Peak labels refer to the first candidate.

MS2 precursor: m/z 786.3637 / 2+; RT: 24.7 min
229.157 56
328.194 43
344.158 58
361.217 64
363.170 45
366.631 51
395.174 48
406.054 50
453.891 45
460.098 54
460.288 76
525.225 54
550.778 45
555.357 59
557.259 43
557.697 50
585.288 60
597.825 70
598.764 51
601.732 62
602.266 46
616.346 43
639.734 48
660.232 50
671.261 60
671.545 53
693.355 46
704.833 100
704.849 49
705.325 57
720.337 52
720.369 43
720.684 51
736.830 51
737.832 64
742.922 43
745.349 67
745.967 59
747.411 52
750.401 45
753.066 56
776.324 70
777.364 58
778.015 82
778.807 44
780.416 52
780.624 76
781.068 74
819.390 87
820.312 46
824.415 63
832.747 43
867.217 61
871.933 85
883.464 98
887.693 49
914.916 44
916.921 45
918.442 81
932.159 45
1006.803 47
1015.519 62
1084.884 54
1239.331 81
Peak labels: b3-H2O+ = 344.158, y3+ = 361.217, y4+ = 460.288, b4+ = 525.225, y12++ = 704.833, precursor-H2O++ = 777.364, y7+ = 819.390, y8+ = 918.442
Shortlist:
* YPTYEVEDDVSRV - 0.99
Mods: none
Chemical formula: C69H102N16O26
Intensity explained: 16%
Cleavages seen: 6 of 12
Source protein: Chymotrypsin-like elastase family member 2A (Cela2a, P05208)
Taxon: Mus musculus
Precursor neutral mass: 1570.713 Da
Order not shown by the fragments: P2-Y4, E7-D9, S11-V13

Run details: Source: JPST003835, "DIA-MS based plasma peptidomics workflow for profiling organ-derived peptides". Sample species: Mus musculus. Conditions of this sample: material: pancreas; extract: endogenous peptide extract. There was no protease digestion in this experiment. Instrument: timsTOF HT.